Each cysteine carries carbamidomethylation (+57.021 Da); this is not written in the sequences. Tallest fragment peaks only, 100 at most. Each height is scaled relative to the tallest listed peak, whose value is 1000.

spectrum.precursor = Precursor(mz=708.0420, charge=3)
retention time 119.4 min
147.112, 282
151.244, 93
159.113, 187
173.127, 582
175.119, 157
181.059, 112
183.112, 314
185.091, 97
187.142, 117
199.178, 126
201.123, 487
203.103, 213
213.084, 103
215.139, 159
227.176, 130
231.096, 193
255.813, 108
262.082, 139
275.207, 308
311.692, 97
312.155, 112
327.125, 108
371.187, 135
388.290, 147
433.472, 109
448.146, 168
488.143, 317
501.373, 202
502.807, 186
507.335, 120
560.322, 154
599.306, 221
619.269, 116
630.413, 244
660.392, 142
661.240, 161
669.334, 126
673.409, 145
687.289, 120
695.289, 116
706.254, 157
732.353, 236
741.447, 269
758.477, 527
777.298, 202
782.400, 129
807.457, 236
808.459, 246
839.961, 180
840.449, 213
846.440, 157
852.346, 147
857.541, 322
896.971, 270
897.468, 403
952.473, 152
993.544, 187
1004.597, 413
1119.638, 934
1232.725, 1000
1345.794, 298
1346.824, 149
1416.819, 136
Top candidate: VTENM(ox)DAIIDFVQELIKK
Chance of being right: 99%
PTMs: oxidation on M5
Chemical formula: C94H156N22O31S
Mass error: +0.7 ppm
Explained intensity: 65%
Cleavages seen: 15 of 17
Protein: Cysteine--tRNA ligase (cysS, A0ABM5M3E5)
Protein positions: 115-132
Measured neutral mass: 2121.104 Da
Order not fixed by the main ion series: V1-T2, M5-D6
Explained peaks:
ion	m/z
y(1)+	147.11
a(2)+	173.13
b(2)-H2O+	183.11
II-CO internal	199.18
b(2)+	201.12
TE-CO internal	203.10
TE-H2O internal	213.08
II internal	227.18
TE internal	231.10
NM(ox) internal	262.08
y(2)+	275.21
b(3)-H2O+	312.16
y(3)+	388.29
NM(ox)DA internal	448.15
y(4)+	501.37
y(8)++	502.81
y(9)++	560.32
y(5)+	630.41
y(11)++	673.41
y(6)-NH3+	741.45
y(6)+	758.48
b(7)+	777.30
y(14)++	839.96
y(7)+	857.54
y(15)++	896.97
y(15)++ 13C	897.47
y(8)+	1004.60
y(9)+	1119.64
y(10)+	1232.73
y(11)+	1345.79
y(12)+	1416.82

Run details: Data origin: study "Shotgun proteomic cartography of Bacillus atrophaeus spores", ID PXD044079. The origin of the sample is Bacillus atrophaeus ATCC 9372. Conditions of this sample: strain: ATCC 9372; material: spores; extract: SDS-PAGE single band, trypsin digest. The sample was digested using trypsin. What were the spectra measured on? Q Exactive HF.